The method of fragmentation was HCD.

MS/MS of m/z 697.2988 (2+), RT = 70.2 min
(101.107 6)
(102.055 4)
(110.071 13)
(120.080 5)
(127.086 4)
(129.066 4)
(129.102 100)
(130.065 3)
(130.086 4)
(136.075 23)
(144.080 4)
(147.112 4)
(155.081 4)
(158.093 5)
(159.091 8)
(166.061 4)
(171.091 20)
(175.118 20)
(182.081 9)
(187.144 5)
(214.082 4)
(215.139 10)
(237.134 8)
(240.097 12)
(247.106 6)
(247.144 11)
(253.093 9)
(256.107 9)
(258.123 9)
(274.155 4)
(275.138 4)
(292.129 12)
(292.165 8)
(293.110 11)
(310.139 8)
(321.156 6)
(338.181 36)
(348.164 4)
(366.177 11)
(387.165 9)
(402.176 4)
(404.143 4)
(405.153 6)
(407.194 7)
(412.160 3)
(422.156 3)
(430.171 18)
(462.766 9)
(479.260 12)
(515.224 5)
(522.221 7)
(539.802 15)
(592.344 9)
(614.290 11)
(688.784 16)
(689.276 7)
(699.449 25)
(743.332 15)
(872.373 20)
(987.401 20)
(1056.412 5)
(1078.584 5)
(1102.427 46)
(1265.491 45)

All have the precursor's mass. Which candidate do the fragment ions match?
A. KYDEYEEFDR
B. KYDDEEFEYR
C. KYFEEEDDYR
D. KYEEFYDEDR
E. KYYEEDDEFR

Answer: B, KYDDEEFEYR. How many b and y ions does each candidate match? 6 for A, 12 for B, 6 for C, 4 for D and 4 for E.

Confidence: 99%
Peak labels:
- 101.107: a1
- 102.055: Imm-E
- 120.080: Imm-F
- 136.075: Imm-Y
- 158.093: y1-NH3
- 175.118: y1
- 274.155: b2-H2O
- 275.138: b2-NH3
- 292.165: b2
- 293.110: int(EY)
- 321.156: y2-NH3
- 338.181: y2
- 407.194: b3
- 522.221: b4
- 614.290: y4
- 688.784: p-NH3 2+
- 743.332: y5
- 872.373: y6
- 987.401: y7
- 1056.412: b8
- 1102.427: y8
- 1265.491: y9